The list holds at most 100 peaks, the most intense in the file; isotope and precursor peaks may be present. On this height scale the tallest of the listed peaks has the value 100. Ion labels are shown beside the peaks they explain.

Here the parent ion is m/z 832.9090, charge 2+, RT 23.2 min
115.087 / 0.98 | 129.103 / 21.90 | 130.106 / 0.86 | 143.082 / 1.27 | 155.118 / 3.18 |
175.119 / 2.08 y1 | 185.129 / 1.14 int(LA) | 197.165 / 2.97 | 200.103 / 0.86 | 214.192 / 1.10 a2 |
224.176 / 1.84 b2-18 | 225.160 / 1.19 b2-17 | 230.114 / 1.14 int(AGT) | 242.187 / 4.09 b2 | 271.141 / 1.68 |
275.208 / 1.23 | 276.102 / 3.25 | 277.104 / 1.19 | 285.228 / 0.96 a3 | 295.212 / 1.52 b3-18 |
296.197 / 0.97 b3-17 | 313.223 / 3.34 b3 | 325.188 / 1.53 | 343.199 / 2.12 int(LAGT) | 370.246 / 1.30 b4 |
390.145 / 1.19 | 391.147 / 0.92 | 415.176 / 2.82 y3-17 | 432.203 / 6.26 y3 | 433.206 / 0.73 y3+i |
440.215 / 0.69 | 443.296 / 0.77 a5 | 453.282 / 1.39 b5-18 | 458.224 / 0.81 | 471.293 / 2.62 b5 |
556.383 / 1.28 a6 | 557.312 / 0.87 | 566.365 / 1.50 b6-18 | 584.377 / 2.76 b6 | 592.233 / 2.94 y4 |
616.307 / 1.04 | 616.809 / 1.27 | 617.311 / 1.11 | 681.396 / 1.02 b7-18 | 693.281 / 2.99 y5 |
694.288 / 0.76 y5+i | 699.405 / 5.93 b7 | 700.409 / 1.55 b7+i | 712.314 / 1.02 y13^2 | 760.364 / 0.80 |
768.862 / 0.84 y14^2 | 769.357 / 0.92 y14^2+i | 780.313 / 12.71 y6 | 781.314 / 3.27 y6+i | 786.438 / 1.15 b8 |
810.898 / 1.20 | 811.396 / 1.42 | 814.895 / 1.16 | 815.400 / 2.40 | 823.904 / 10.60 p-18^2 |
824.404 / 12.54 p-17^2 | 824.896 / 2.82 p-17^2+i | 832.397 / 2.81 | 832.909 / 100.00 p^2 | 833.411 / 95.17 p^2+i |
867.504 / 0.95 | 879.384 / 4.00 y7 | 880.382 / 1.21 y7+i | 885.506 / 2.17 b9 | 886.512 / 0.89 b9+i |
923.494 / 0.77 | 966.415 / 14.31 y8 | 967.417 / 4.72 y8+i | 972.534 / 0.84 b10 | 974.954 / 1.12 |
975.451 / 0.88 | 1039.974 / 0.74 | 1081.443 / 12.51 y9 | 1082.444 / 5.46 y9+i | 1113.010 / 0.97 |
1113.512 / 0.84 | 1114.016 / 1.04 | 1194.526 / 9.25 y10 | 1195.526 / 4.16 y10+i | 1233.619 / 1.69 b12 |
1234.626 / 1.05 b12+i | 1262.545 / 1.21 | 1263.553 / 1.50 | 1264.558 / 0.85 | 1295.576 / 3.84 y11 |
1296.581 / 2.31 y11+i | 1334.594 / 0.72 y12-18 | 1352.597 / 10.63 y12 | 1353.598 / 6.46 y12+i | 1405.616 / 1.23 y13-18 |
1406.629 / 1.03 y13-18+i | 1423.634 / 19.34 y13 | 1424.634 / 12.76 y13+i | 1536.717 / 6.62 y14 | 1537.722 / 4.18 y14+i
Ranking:
1. KLAGTLDSVSTC[Carbamidomethyl]PC[Carbamidomethyl]R: 99%
Elemental formula: C67H117N21O24S2; Theoretical neutral mass: 1663.8022 Da; Mass error: +0.8 ppm; Explained intensity: 86%; Cleavages seen: 13 of 14; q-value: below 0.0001; Measured neutral mass: 1663.803 Da; Stretches of unproven order: P13-C14

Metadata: Source species: Photorhabdus laumondii. Proteins were digested with trypsin. The mass spectrometer used for acquisition was Q Exactive.